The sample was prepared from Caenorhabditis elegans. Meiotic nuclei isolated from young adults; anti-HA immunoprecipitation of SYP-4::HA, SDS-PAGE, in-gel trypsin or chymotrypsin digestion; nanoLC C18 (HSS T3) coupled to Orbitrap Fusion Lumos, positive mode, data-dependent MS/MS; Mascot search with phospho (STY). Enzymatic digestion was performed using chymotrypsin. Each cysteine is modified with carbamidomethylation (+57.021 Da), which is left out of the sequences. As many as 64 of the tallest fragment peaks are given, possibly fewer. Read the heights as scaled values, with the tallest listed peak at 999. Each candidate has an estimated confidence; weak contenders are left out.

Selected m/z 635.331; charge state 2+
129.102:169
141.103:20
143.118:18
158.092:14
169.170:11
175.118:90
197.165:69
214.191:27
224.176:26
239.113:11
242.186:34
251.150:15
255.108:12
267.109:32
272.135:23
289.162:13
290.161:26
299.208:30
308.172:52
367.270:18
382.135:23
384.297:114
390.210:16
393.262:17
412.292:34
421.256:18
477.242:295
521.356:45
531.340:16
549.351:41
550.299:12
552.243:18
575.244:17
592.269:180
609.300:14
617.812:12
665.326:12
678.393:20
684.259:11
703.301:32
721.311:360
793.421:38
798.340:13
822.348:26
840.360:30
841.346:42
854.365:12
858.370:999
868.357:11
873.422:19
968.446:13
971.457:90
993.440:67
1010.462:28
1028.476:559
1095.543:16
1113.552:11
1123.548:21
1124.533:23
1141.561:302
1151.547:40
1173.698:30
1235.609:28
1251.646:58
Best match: KLGIHEDSTNR [99%]
Formula: C52H88N18O19
Matched intensity: 83%
Cleavages seen: 10 of 10
Specificity: one end was not made by the enzyme
Peaks accounted for:
129.102:169 n/a
141.103:20 n/a
143.118:18 n/a
158.092:14 y1-NH3
169.170:11 n/a
175.118:90 y1
197.165:69 n/a
214.191:27 a2
224.176:26 b2-H2O
239.113:11 int HE-CO
242.186:34 b2
251.150:15 int IH
255.108:12 n/a
267.109:32 int HE
272.135:23 y2-NH3
289.162:13 y2
290.161:26 n/a
299.208:30 b3
308.172:52 int GIH
367.270:18 n/a
382.135:23 int HED
384.297:114 a4
390.210:16 y3
393.262:17 n/a
412.292:34 b4
421.256:18 int LGIH
477.242:295 y4
521.356:45 a5
531.340:16 b5-H2O
549.351:41 b5
550.299:12 n/a
552.243:18 n/a
575.244:17 y5-NH3
592.269:180 y5
609.300:14 n/a
617.812:12 n/a
665.326:12 n/a
678.393:20 b6
684.259:11 n/a
703.301:32 y6-H2O
721.311:360 y6
793.421:38 b7
798.340:13 n/a
822.348:26 n/a
840.360:30 y7-H2O
841.346:42 y7-NH3
854.365:12 n/a
858.370:999 y7
868.357:11 n/a
873.422:19 n/a
968.446:13 n/a
971.457:90 y8
993.440:67 n/a
1010.462:28 y9-H2O
1028.476:559 y9
1095.543:16 b10
1113.552:11 n/a
1123.548:21 y10-H2O
1124.533:23 y10-NH3
1141.561:302 y10
1151.547:40 n/a
1173.698:30 n/a
1235.609:28 n/a
1251.646:58 n/a